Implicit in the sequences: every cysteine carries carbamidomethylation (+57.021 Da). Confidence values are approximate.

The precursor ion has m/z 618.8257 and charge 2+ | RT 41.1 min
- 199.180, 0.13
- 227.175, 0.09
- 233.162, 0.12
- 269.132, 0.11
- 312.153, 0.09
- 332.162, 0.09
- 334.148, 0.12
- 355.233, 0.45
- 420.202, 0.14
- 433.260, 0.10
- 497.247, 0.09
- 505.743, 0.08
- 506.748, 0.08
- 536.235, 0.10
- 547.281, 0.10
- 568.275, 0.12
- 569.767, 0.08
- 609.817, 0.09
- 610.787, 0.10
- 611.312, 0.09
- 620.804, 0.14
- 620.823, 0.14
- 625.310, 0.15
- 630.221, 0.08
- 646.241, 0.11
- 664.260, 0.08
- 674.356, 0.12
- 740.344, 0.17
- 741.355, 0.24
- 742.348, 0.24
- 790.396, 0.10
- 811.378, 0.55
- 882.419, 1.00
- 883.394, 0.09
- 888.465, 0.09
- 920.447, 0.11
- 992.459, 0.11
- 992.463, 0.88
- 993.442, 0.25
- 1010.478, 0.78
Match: LLQAADYDVTK - confident
Theoretical neutral mass: 1235.6398 Da | Error: -2.4 ppm | Intensity explained: 57% | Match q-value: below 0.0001 | Species: Flavobacterium johnsoniae | Measured neutral mass: 1235.637 Da | Order not fixed by the main ion series: D6-K11
Assignments: 740.34 -> y6, 811.38 -> y7, 882.42 -> y8, 1010.48 -> y9, 505.74 -> y9²⁺, 227.18 -> b2, 355.23 -> b3, 992.46 -> y9-H2O, 993.44 -> y9-NH3, 199.18 -> a2, 609.82 -> precursor-H2O²⁺

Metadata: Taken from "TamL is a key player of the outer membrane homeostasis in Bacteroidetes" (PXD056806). The material is from Flavobacterium johnsoniae. The sample: medium: CYE medium. Digest: trypsin. Mass spectrometer: timsTOF Pro.